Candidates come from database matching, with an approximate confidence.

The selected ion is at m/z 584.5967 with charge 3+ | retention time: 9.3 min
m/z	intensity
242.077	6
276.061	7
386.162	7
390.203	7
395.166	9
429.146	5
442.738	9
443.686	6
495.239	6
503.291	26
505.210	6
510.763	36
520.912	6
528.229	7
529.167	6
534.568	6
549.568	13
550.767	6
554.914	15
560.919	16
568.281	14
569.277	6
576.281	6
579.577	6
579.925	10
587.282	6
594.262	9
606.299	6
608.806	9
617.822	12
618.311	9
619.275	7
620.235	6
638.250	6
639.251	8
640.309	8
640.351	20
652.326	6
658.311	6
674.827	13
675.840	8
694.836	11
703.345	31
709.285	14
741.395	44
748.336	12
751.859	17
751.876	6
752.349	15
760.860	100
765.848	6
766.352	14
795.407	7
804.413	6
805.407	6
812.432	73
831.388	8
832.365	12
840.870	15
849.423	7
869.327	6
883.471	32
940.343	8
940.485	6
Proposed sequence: AC(+57.02)DGNVDHAATHITNR
Probability correct: 0.99
Elemental formula: C69H110N26O26S
Matched intensity: 65%
Cleavages seen: 13 of 15
Protein's organism: Homo sapiens
Residues whose order the peaks leave open: T14-R16
Peak labels: 390.203: y(3) | 503.291: y(4) | 640.351: y(5) | 741.395: y(6) | 812.432: y(7) | 883.471: y(8) | 510.763: y(9) 2+ | 568.281: y(10) 2+ | 617.822: y(11) 2+ | 674.827: y(12) 2+ | 703.345: y(13) 2+ | 760.860: y(14) 2+ | 840.870: y(15) 2+ | 560.919: y(15) 3+ | 869.327: b(8) | 940.343: b(9) | 795.407: y(7)-NH3 | 608.806: y(11)-H2O 2+ | 694.836: y(13)-NH3 2+ | 751.859: y(14)-H2O 2+ | 752.349: y(14)-NH3 2+ | 832.365: y(15)-NH3 2+ | 276.061: C(+57.02)D internal | 386.162: DGNV internal | 395.166: DHAA internal

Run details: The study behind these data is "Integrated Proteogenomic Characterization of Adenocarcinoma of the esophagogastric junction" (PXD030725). This sample is of Homo sapiens origin. Proteomic and phosphoproteomic profiling of esophagogastric junction adenocarcinoma tumors and paired normal adjacent tissues from patients. The design supports tumor versus normal adjacent tissue comparisons and comparison of proteomic subtypes among tumors. Experimental condition: material: esophagogastric junction tissue. Proteolysis: trypsin. The mass spectrometer used for acquisition was autoflex.